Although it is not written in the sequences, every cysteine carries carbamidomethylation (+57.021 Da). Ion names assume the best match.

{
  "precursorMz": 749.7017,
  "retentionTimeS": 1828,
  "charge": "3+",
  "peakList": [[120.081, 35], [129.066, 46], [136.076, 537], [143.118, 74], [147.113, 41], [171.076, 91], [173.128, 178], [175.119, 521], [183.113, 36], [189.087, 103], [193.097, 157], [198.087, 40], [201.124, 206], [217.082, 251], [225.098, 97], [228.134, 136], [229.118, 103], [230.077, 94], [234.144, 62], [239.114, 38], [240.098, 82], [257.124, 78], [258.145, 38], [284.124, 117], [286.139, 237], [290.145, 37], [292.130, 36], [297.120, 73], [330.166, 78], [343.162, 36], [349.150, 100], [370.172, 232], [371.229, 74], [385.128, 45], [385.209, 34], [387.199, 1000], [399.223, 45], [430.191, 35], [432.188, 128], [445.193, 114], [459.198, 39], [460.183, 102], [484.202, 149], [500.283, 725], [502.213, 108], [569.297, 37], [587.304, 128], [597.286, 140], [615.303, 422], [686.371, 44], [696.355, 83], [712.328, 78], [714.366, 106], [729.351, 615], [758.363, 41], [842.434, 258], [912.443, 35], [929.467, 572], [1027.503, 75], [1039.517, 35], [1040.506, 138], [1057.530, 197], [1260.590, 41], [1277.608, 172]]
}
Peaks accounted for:
175.119 y(1)
290.145 y(2)
387.199 y(3)
500.283 y(4)
729.351 y(6)
929.467 y(8)
1057.530 y(9)
1277.608 y(11)
217.082 b(2)
330.166 b(3)
445.193 b(4)
502.213 b(5)
615.303 b(6)
714.366 b(7)
842.434 b(8)
1027.503 b(10)
370.172 y(3)-NH3
712.328 y(6)-NH3
912.443 y(8)-NH3
1039.517 y(9)-H2O
1040.506 y(9)-NH3
1260.590 y(11)-NH3
758.363 y(13)-H2O²⁺
484.202 b(5)-H2O
597.286 b(6)-H2O
696.355 b(7)-H2O
189.087 a(2)
587.304 a(6)
686.371 a(7)
173.128 internal SL-CO
183.113 internal SL-H2O
201.124 internal SL
228.134 internal VQ
229.118 internal DL
230.077 internal ND
257.124 internal QQ
286.139 internal LDG
292.130 internal YQ
343.162 internal LND
349.150 internal QGY
385.209 internal DGLV
399.223 internal LDGL
430.191 internal SLND
136.076 Imm-Y
What it could be:
1. TDLDGLVQQGYQSLNDIPDR, probability 0.99
Modified residues: none
Error: +0.8 ppm
Bond coverage: 16 of 19
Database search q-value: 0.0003
Source protein: Prominin-1 (PROM1, O43490)
Protein positions: 351-370
Observed mass: 2246.083 Da

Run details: Sample organism: Homo sapiens. Protease: trypsin. Analysis was carried out on Q Exactive HF.